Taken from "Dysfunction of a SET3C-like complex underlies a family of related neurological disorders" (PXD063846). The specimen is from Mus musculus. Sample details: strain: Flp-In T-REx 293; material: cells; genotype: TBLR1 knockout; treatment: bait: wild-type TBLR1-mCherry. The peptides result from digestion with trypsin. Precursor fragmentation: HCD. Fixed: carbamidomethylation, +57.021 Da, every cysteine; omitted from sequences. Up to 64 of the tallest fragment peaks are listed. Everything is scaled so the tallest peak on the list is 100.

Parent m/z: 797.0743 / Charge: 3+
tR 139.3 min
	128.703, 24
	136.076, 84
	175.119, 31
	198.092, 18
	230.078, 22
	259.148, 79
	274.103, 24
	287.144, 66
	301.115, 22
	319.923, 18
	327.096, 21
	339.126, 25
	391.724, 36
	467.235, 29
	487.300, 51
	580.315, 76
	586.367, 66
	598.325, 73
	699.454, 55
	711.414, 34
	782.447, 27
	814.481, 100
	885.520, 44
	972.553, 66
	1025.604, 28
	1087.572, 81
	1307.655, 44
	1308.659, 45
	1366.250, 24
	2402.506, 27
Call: (+26)-M(ox)LPTIIADNAGYDSADLVAQLR (prob. 85%) / another sequence or form (prob. 15%)
Mass error: +0.7 ppm | Intensity explained: 84% | Protein match: T-complex protein 1 subunit beta (Cct2, P80314) | Residues: 445-466 | Protein's organism: Mus musculus | Measured neutral mass: 2388.201 Da | Stretches of unproven order: M1-L2, P3-I5, D8-A10, G11-Y12, A19-L21
Identified fragments:
	128.703, 24 ?
	136.076, 84 imm Y
	175.119, 31 y1
	198.092, 18 ?
	230.078, 22 internal DN
	259.148, 79 a2
	274.103, 24 internal DSA
	287.144, 66 b2
	301.115, 22 internal ADN
	319.923, 18 ?
	327.096, 21 ?
	339.126, 25 ?
	391.724, 36 ?
	467.235, 29 b4-H2O
	487.300, 51 y4
	580.315, 76 b5-H2O
	586.367, 66 y5
	598.325, 73 b5
	699.454, 55 y6
	711.414, 34 b6
	782.447, 27 b7
	814.481, 100 y7
	885.520, 44 y8
	972.553, 66 y9
	1025.604, 28 ?
	1087.572, 81 y10
	1307.655, 44 y12
	1308.659, 45 y12 13C
	1366.250, 24 ?
	2402.506, 27 ?